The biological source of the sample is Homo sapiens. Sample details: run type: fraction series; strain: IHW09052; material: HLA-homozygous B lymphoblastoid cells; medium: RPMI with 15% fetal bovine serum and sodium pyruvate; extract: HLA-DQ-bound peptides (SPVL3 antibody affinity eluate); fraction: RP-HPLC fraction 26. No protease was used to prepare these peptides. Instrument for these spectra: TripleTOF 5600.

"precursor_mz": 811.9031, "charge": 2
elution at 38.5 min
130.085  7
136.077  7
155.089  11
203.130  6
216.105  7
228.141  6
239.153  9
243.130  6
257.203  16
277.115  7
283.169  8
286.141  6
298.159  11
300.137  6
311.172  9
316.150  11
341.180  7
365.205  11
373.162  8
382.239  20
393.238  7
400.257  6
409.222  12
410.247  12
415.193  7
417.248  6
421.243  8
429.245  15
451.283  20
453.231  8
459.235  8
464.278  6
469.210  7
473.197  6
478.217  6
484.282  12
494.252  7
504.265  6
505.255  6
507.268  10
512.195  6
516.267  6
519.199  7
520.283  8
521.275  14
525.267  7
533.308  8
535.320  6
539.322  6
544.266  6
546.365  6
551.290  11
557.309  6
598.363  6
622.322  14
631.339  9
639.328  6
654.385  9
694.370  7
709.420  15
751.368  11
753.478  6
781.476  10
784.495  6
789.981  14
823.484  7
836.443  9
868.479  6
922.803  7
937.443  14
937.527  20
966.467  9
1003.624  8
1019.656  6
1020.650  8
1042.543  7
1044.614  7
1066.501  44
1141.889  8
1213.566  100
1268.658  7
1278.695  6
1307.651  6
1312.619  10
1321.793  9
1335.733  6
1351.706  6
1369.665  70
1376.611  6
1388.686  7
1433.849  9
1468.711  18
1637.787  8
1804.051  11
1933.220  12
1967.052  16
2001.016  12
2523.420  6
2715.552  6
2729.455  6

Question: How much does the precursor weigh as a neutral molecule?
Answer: (m/z − 1.00728) × 2 = 1621.792 Da.

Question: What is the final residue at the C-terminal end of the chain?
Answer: Threonine, written T.

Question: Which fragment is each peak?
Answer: 551.290 is y5 | 622.322 is y6 +A | 751.368 is y7 +E | 937.443 is y8 +W | 1066.501 is y9 +E | 1213.566 is y10 +F | 1312.619 is y11 +V | 1369.665 is y12 +G | 1468.711 is y13 +V | 311.172 is b4 | 410.247 is b5 +V | 557.309 is b6 +F | 316.150 is y3-17 | 382.239 is a5

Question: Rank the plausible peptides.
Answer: GPVGVFEWEAFARGT - confident, 99%

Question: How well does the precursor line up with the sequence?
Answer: +1.7 ppm, based on a calculated m/z of 811.9017.

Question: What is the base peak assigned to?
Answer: m/z 1213.566 = y10; the last 10 residues (FEWEAFARGT), charge 1+.